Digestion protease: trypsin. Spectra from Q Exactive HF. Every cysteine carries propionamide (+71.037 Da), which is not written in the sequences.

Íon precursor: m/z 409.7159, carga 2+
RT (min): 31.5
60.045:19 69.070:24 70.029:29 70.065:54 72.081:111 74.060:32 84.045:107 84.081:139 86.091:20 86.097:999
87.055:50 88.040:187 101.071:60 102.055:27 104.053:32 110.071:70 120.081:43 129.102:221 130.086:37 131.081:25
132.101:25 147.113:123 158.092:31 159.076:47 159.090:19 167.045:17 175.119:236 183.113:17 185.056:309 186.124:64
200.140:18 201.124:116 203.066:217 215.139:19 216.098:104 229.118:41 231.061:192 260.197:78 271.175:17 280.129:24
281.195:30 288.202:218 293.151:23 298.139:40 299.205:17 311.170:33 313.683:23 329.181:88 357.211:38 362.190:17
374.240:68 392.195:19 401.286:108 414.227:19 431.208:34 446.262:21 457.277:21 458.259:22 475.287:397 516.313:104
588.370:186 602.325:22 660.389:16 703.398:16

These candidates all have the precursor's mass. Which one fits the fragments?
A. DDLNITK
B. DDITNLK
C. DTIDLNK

Answer: B
Tally of matched b and y ions: 5 for A, 7 for B and 3 for C.

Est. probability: 99%
Explained peaks: 147.113 is y1 | 260.197 is y2 | 374.240 is y3 | 475.287 is y4 | 588.370 is y5 | 703.398 is y6 | 231.061 is b2 | 129.102 is y1-H2O | 130.086 is y1-NH3 | 357.211 is y3-NH3 | 457.277 is y4-H2O | 458.259 is y4-NH3 | 88.040 is a1 | 203.066 is a2 | 201.124 is int(DI-CO) | 215.139 is int(IT) | 216.098 is int(TN) | 229.118 is int(DI) | 311.170 is int(ITN-H2O) | 329.181 is int(ITN) | 74.060 is immonium T | 84.081 is immonium K-NH3 | 86.097 is immonium L/I | 87.055 is immonium N